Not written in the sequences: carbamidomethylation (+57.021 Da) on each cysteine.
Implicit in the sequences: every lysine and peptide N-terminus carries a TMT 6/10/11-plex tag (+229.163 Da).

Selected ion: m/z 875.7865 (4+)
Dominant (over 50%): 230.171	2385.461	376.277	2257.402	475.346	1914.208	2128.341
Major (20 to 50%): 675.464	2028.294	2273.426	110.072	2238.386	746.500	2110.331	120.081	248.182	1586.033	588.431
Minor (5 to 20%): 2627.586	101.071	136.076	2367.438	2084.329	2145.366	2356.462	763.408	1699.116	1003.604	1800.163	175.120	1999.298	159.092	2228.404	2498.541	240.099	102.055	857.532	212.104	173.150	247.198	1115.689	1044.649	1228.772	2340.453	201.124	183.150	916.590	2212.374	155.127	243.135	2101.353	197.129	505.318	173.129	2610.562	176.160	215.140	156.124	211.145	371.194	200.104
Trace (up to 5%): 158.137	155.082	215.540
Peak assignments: 376.277 [y1 +K]; 475.346 [y2 +V]; 588.431 [y3 +I]; 675.464 [y4 +S]; 746.500 [y5 +A]; 1003.604 [y7 +EQ]; 2385.461 [y17]; 916.590 [b4]; 1044.649 [b5 +Q]; 1115.689 [b6 +A]; 1228.772 [b7 +I]; 1586.033 [b8 +K]; 1699.116 [b9 +I]; 1800.163 [b10 +T]; 1914.208 [b11 +N]; 2128.341 [b13 +LT]; 857.532 [y6-NH3]; 2110.331 [b13-H2O]; 2238.386 [b14-H2O]; 2367.438 [b15-NH3]; 173.129 [internal-SI-CO]; 197.129 [internal-IT-H2O]; 200.104 [internal-QA]; 201.124 [internal-SI]; 215.140 [internal-IT]; 243.135 [internal-LE]; 371.194 [internal-QLE]; 101.071 [immonium Q]; 102.055 [immonium E]; 230.171 [tag ion]
Likeliest peptide: SLKEQAIKITNLTQQLEQASIVK [99%]
PTMs: only the fixed ones
Formula: C145[13C]16H279N35[15N]4O45
Calculated mass: 3499.1160 Da
Mass error: +0.2 ppm
Explained intensity: 61%
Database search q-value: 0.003
Species: Homo sapiens
Residues the ladder does not order: S1-E4, L12-T13, Q14-L16, E17-Q18

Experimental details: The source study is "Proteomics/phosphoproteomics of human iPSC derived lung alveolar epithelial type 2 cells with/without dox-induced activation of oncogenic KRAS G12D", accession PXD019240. The sample was prepared from Homo sapiens. Recorded for this sample: strain: iPSC line with NKX2-1 GFP and SFTPC tdTomato reporters; material: iPSC-derived alveolar epithelial type 2 cells; genotype: doxycycline-inducible KRAS G12D in AAVS1; extract: whole proteome; tmt mix: doxycycline vs vehicle. Protein cleavage by trypsin. Spectra were acquired on Q Exactive HF-X. Note that fragments of known charge are reported as if singly charged.